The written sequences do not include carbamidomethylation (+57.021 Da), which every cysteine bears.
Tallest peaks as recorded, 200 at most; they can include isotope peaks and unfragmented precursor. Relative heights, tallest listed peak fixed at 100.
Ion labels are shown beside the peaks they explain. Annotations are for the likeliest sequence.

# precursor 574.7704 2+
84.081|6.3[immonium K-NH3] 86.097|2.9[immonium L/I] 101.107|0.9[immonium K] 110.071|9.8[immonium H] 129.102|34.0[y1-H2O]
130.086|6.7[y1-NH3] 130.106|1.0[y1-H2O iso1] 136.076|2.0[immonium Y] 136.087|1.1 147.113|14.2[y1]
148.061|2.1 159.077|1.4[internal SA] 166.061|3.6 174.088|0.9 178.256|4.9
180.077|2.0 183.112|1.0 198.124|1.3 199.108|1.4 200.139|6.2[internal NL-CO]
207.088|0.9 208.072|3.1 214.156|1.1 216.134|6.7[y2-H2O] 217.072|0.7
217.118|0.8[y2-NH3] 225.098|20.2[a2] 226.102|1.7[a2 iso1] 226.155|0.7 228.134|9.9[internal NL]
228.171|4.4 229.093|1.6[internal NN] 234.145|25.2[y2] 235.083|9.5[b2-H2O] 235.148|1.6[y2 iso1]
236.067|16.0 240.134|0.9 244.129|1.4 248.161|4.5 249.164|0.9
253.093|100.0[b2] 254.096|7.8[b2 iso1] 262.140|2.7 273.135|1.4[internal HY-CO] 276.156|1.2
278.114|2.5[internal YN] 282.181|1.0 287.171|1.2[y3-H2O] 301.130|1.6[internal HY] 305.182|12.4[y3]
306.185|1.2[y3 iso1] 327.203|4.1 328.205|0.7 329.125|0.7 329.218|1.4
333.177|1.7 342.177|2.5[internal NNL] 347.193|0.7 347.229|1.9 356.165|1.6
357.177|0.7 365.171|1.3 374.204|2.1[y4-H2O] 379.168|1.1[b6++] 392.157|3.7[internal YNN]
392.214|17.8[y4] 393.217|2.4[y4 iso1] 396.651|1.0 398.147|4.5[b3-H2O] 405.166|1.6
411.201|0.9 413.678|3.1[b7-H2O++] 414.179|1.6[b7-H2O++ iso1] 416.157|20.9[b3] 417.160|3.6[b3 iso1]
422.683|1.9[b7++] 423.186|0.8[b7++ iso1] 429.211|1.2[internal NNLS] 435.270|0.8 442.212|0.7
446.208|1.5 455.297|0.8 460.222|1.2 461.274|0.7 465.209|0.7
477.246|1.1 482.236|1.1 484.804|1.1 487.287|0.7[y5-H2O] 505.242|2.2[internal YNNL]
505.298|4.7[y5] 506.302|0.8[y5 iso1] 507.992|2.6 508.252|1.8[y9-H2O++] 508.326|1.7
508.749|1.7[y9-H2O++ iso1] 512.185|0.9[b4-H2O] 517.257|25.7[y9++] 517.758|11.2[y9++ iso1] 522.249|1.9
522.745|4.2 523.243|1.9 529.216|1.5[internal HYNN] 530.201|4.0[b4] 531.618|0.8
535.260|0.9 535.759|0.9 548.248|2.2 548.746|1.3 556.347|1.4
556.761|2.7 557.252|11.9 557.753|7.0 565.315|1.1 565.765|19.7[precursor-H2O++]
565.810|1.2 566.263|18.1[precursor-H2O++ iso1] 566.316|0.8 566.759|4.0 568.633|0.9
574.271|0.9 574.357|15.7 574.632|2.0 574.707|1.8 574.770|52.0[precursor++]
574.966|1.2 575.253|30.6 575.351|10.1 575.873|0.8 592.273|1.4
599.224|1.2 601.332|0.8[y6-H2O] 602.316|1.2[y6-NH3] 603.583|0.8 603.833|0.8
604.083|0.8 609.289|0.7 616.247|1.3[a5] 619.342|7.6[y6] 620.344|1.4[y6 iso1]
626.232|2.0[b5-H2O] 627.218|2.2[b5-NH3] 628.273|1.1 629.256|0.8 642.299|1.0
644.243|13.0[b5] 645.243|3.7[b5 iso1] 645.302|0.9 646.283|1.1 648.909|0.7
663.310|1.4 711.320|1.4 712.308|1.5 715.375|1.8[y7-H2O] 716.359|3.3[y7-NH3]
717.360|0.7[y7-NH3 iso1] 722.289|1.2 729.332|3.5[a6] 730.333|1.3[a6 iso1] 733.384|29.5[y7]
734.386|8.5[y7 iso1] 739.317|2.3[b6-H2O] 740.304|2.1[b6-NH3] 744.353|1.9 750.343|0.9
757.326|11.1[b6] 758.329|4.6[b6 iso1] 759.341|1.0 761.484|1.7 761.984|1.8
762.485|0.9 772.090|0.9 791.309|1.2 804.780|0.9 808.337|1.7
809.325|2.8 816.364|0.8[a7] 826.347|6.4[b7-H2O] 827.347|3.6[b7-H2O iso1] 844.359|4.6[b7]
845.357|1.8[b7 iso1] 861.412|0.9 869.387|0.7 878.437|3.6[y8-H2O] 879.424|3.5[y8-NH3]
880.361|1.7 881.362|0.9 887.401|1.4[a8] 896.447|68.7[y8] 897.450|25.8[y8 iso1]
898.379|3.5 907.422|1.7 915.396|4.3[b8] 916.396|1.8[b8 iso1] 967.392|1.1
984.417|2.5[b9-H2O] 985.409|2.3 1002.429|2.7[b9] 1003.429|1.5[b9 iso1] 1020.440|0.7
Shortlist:
1) DHYNNLSASK - 0.99
Elemental formula: C48H73N15O18
Precursor mass error: +0.4 ppm
Explained intensity: 75%
Bond coverage: 9 of 9
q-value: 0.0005
Protein match: Keratin, type I cytoskeletal 19 (KRT19, P08727)
Protein's organism: Homo sapiens
Neutral mass: 1147.526 Da
Order not shown by the fragments: none

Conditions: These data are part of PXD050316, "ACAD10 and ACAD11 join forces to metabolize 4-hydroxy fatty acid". The sample was sourced from Homo sapiens. The sample: material: cell lysate affinity pull-down; extract: anti-HA pull-down. Protein cleavage by Glu-C. Fragmentation by HCD; spectra measured on Orbitrap Fusion Lumos.